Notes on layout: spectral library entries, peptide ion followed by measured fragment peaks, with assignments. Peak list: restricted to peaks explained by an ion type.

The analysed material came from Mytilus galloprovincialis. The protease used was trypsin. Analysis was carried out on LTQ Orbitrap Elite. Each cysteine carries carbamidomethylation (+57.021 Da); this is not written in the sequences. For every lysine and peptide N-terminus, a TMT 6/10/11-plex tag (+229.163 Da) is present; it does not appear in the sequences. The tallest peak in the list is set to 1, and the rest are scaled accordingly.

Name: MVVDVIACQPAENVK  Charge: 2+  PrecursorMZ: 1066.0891
mz=133.043 | height=0.14 | label=imm(C(cam))
mz=230.170 | height=0.45 | label=intact tag
mz=333.215 | height=0.12 | label=a1
mz=345.160 | height=0.07 | label=internal IAC
mz=361.209 | height=0.21 | label=b1
mz=376.276 | height=0.21 | label=y1
mz=432.283 | height=0.10 | label=a2
mz=460.278 | height=0.13 | label=b2
mz=475.344 | height=0.06 | label=y2
mz=559.344 | height=0.19 | label=b3
mz=589.388 | height=0.07 | label=y3
mz=674.373 | height=0.55 | label=b4
mz=718.429 | height=0.08 | label=y4
mz=773.439 | height=0.50 | label=b5
mz=886.523 | height=1.00 | label=b6
mz=1117.584 | height=0.13 | label=b8
mz=1245.649 | height=0.25 | label=b9
mz=1246.643 | height=0.26 | label=b9 13C
Certainty: near certain, 99%